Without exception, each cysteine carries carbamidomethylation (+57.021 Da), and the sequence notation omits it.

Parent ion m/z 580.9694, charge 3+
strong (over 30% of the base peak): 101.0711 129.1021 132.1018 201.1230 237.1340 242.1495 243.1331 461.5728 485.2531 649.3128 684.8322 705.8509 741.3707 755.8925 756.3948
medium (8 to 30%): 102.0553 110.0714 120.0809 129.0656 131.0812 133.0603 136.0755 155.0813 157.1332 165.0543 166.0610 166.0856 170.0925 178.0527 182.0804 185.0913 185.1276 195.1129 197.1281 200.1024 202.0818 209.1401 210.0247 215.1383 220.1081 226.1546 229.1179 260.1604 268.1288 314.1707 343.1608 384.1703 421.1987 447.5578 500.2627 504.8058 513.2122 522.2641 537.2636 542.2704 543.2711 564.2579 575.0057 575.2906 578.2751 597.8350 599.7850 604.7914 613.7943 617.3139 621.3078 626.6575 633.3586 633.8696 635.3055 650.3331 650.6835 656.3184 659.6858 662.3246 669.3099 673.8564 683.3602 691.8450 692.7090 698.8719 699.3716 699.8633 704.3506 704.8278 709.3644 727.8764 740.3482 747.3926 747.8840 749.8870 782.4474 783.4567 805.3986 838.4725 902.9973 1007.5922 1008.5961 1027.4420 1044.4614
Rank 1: VHM[+15.9949]EKEADAKAAIAQL - 0.99
Formula: C74H125N21O25S | Share of listed intensity explained: 31% | Backbone bonds with an ion: 11 of 15 | Protein: RNA-binding protein 14 (RBM14, Q96PK6) | Residues: 117-132 | Taxon: Homo sapiens | Precursor neutral mass: 1739.886 Da | Stretches of unproven order: V1-H2, K5-A7, D8-A9
Annotation:
- 237.13: b2
- 132.10: y1
- 649.31: b12²⁺
- 243.13: y2-NH3
- 242.15: y2-H2O
- 101.07: imm(Q)
- 705.85: b13²⁺
- 741.37: b14²⁺
- 110.07: imm(H)
- 613.79: b11²⁺
- 314.17: y3-NH3
- 604.79: b11-H2O²⁺
- 209.14: a2
- 1027.44: b9
- 578.28: b10²⁺
- 384.17: b3
- 805.40: b15²⁺
- 421.20: b7²⁺
- 575.29: p-NH3³⁺
- 102.06: imm(E)
- 260.16: y2
- 513.21: b4

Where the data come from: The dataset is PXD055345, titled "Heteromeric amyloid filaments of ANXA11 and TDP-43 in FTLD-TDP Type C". The analysed material came from Homo sapiens. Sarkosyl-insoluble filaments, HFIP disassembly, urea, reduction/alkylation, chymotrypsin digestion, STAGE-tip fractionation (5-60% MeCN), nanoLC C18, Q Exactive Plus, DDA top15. The sample: material: prefrontal cortex, sarkosyl-insoluble filament extract; clinical group: FTLD-TDP type C; extract: sarkosyl-insoluble, chymotrypsin digest; fraction: 2. Protein cleavage by chymotrypsin. The measurements used Q Exactive Plus as the mass spectrometer and HCD for fragmentation.